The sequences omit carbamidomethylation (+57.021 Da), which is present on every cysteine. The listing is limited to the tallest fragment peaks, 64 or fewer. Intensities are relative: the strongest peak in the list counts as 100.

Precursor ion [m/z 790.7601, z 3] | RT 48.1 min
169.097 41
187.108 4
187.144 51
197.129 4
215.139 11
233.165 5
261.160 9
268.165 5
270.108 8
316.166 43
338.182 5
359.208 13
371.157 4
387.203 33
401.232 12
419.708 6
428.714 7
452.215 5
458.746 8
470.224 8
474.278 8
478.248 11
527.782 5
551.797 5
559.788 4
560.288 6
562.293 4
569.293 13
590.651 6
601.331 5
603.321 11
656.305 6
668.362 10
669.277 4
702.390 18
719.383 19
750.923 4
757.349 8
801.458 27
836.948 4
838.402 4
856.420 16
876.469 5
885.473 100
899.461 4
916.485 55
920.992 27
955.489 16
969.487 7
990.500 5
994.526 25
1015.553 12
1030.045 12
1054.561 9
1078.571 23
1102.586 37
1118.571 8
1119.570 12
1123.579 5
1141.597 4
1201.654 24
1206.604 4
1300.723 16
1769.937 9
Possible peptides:
- TIPAFAPGDTVVVSVN[Deamidated]VVEGNRK (prob. 0.99)
Calculated mass: 2369.2591 Da
Precursor error: -0.3 ppm
Share of listed intensity explained: 77%
Bonds covered: 16 of 22
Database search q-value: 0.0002
Precursor neutral mass: 2369.258 Da
Order taken from the database: T1-I2, G8-D9, T10-V11, G20-K23
Labelled peaks: y4 = 474.278; y5 = 603.321; y6 = 702.390; y7 = 801.458; y7²⁺ = 401.232; y8 = 916.485; y8²⁺ = 458.746; y9 = 1015.553; y10 = 1102.586; y10²⁺ = 551.797; y11 = 1201.654; y12 = 1300.723; y14²⁺ = 750.923; y16²⁺ = 836.948; y17 = 1769.937; y17²⁺ = 885.473; y18²⁺ = 920.992; y19²⁺ = 994.526; y20²⁺ = 1030.045; y21²⁺ = 1078.571; y21³⁺ = 719.383; b2 = 215.139; b6 = 601.331; y8-NH3 = 899.461; y17-H2O²⁺ = 876.469; b2-H2O = 197.129; a2 = 187.144; int. PA = 169.097; int. VS = 187.108; int. PGD = 270.108; int. PAF = 316.166; int. PGDT = 371.157; int. PAFA = 387.203; int. PGDTV = 470.224; int. PGDTVV = 569.293

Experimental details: The analysed material came from Cupriavidus necator H16. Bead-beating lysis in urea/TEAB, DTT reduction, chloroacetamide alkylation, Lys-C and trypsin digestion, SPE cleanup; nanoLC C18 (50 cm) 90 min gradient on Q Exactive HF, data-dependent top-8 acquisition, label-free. Recorded for this sample: strain: H16 (DSM 428); genome: GCA_000009285.2; material: whole cells; setting: chemostat steady state; medium: minimal medium, ammonium limitation (fructose carbon source); dilution rate: 0.25 per hour. Peptides were generated by digestion with trypsin. Setup: Q Exactive HF, HCD.